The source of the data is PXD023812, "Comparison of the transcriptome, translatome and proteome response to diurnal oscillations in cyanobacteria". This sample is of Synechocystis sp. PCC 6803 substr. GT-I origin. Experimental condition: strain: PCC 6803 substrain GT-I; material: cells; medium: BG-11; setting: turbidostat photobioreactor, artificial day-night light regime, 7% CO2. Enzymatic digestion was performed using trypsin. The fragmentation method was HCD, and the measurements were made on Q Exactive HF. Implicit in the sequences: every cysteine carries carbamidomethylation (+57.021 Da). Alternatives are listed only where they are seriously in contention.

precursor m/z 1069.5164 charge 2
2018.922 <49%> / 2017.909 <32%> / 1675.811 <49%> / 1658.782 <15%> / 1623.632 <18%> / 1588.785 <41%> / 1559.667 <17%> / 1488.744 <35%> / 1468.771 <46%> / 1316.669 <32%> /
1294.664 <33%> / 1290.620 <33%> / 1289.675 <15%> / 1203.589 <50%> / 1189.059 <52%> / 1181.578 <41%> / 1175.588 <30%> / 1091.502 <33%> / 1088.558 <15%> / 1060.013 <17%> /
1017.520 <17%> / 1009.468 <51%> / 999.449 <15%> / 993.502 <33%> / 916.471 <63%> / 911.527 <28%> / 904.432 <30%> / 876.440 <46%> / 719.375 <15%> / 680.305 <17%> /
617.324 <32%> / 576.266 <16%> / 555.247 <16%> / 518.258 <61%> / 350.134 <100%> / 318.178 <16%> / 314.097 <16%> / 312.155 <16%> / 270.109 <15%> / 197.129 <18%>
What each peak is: 318.178 -> y3, 350.134 -> b3, 518.258 -> y5, 617.324 -> y6, 904.432 -> y9, 1017.520 -> y10, 1088.558 -> y11, 1203.589 -> y12, 1316.669 -> y13, 1588.785 -> y16, 1658.782 -> y17-NH3, 1675.811 -> y17
First choice: GEYLSGSQLDALS[Formyl]ATVAEGNK (50%); or GEYLSGSQLDALSAT[Formyl]VAEGNK (30%); or another sequence or form (20%)
Same sequence; the site is what is uncertain.
Observed mass: 2137.018 Da